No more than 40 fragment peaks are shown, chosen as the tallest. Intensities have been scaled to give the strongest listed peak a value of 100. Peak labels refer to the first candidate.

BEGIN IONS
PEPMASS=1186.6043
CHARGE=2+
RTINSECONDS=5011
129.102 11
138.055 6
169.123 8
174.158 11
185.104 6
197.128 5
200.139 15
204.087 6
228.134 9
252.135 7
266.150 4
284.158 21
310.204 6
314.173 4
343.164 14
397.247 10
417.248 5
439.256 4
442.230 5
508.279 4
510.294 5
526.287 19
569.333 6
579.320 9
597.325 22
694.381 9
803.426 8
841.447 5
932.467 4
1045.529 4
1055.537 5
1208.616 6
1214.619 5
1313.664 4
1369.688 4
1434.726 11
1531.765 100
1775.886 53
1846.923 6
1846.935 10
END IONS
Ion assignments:
417.248 y3 +ELR
803.426 y7
932.467 y8 +E
1208.616 y10 +YL
1531.765 y13 +PPE
1775.886 y15 +PF
1846.923 y16 +A
284.158 b3 +SPV
397.247 b4 +L
526.287 b5 +E
597.325 b6 +A
694.381 b7 +P
841.447 b8 +F
266.150 b3-H2O
508.279 b5-H2O
569.333 a6
197.128 int PV
314.173 int LEA
439.256 int PVLE
510.294 int PVLEA
Interpretation: SPVLEAPFPPEYLEGLTDELR
Match confidence: firm
PTMs: none; Elemental formula: C109H166N24O35; Monoisotopic mass: 2371.1947 Da; Precursor error: -0.3 ppm; Cleavages seen: 10 of 20; Precursor neutral mass: 2371.194 Da; Residues the ladder does not order: S1-V3, P9-E11, Y12-L13, G15-D18, E19-R21

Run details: The peptides come from proteins digested with trypsin.